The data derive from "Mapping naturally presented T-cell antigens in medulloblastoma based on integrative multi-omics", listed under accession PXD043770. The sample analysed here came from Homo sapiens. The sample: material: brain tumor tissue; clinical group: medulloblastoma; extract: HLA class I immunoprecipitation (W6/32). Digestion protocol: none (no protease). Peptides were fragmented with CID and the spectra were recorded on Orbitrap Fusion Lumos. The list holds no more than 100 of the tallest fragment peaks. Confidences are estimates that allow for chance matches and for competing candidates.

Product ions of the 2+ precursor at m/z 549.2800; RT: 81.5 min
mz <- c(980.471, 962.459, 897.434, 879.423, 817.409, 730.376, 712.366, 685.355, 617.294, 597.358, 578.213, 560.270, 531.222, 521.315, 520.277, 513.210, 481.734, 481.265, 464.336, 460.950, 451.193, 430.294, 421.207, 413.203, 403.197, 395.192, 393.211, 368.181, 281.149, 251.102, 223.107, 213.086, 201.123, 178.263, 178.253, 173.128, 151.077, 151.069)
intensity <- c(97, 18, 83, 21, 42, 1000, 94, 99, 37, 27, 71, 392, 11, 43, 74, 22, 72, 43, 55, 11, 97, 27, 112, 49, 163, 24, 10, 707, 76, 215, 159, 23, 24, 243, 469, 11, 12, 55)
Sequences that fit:
#1 SLPDFGISYV	99%
PTMs: none
Calculated monoisotopic mass: 1096.5441 Da
Intensity explained: 71%
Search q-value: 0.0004
From protein: Fermitin family homolog 3 (FERMT3, Q86UX7)
Position in protein: 549-558
Organism: Homo sapiens
Observed mass: 1096.545 Da
Stretches of unproven order: S1-L2, P3-D4
Marked peaks: a2+ = 173.128, b2+ = 201.123, int(PD) = 213.086, int(SY-CO) = 223.107, int(SY) = 251.102, y2+ = 281.149, y3+ = 368.181, b4-H2O+ = 395.192, b4+ = 413.203, int(GISY) = 421.207, y4+ = 481.265, y5-H2O+ = 520.277, b5+ = 560.270, b6+ = 617.294, y6+ = 685.355, b7-H2O+ = 712.366, b7+ = 730.376, b8+ = 817.409, y8-H2O+ = 879.423, y8+ = 897.434, b9-H2O+ = 962.459, b9+ = 980.471